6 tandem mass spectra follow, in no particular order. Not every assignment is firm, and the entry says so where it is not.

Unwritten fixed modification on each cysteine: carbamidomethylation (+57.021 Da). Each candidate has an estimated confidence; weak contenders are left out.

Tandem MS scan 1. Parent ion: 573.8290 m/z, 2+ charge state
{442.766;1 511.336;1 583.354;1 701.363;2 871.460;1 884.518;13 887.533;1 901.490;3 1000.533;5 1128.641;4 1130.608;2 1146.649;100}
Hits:
1) YVSK(hib)HSLVK (85%)
Mass error: -0.9 ppm
Share of listed intensity explained: 93%
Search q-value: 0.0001
From protein: Protein S100-A16 (S100a16, Q9D708)
Marked peaks:
y5	583.354
y7	884.518
y7(2+)	442.766
b5	701.363
b7	901.490
b8	1000.533
p	1146.649

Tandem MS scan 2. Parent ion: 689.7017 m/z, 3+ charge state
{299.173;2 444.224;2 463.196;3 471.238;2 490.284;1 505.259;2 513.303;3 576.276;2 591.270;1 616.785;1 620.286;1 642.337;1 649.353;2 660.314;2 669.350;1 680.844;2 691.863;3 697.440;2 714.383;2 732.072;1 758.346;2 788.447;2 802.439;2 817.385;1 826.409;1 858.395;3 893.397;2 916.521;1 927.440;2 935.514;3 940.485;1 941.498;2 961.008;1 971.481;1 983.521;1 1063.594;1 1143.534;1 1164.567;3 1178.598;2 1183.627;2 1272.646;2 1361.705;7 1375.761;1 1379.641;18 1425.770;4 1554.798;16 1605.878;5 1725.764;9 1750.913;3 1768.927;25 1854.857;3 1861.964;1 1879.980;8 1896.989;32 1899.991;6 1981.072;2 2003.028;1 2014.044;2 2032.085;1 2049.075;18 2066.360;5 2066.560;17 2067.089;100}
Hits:
1) GLQK(hib)EEIVLLTHGDSVDK (90%)
Mass error: -3.0 ppm
Share of listed intensity explained: 57%
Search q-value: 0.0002
From protein: GMP synthase [glutamine-hydrolyzing] (Gmps, Q3THK7)
Marked peaks:
y6	620.286
y8	858.395
y9	971.481
y11	1183.627
y13	1425.770
y14	1554.798
y15	1768.927
y16	1896.989
b3	299.173
b4	513.303
b5	642.337
b17(2+)	961.008
y15-H2O	1750.913
y16-NH3	1879.980
y16-NH3(2+)	940.485
p	2067.089

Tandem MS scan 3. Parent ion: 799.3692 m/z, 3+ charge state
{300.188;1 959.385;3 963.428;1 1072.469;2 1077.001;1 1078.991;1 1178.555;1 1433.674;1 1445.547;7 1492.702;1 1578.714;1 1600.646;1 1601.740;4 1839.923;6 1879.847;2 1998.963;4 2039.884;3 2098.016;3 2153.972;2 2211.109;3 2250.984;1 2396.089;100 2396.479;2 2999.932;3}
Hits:
1) DKLCGPYEK(hib)FICEQEHEK (40%)
Marked peaks:
y7	959.385
y8	1072.469
y10	1433.674
y14	1879.847
y15	2039.884
y16(2+)	1077.001
b8	963.428
p	2396.089

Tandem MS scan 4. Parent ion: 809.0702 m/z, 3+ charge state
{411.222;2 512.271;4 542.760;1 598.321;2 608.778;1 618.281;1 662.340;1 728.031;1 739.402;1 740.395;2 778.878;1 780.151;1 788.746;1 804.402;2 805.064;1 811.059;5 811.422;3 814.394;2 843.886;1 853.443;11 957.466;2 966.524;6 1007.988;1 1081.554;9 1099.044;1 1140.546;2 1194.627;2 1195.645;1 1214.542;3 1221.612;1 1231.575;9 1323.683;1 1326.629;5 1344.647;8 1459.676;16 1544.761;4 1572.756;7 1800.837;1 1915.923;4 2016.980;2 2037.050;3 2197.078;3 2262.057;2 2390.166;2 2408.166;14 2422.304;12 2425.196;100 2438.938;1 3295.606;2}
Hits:
1) DLCEKNK(hib)QELDINNITTYK (45%)
2) DLCEK(hib)NKQELDINNITTYK (45%)
The site of the modification is ambiguous.
From protein: Calbindin (Calb1, P12658)
Marked peaks, taking the likeliest candidate:
y3	411.222
y4	512.271
y6	739.402
y7	853.443
y8	966.524
y9	1081.554
y10	1194.627
y11	1323.683
y11(2+)	662.340
y16	2037.050
y17	2197.078
y17(2+)	1099.044
b9	1231.575
b10	1344.647
b11	1459.676
b12	1572.756
b14	1800.837
b15(2+)	957.466
b16(2+)	1007.988
b8-H2O(2+)	542.760
b9-NH3	1214.542
b10-H2O	1326.629
b18-NH3	2262.057
a12	1544.761
p	2425.196

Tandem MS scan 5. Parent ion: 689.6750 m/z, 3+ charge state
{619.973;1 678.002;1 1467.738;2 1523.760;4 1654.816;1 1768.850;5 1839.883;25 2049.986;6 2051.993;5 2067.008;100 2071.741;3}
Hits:
1) VQANMGAK(but)NHGVVM(ox)PDANK (30%)
Marked peaks:
y15	1654.816
y16	1768.850
y17	1839.883
b14	1523.760
p	2067.008

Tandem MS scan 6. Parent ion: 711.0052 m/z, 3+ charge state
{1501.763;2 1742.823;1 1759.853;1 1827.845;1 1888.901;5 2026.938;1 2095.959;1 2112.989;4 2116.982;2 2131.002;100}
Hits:
1) NQEQMKPLEEK(hib)QEEER (25%)
2) NQEQMK(hib)PLEEKQEEER (10%)
The site of the modification is ambiguous.
Marked peaks, taking the likeliest candidate:
y13	1759.853
y14	1888.901
b14	1827.845
y13-NH3	1742.823
p	2131.002

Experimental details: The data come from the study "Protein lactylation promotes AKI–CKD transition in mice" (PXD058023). The biological material was derived from Mus musculus. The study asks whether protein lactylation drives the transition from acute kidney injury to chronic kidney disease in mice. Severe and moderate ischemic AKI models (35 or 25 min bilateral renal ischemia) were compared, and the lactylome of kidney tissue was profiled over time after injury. Proteins were cut into peptides with trypsin. MS used: timsTOF Pro. Fragment m/z values are singly charged equivalents where a charge could be assigned, and as recorded otherwise.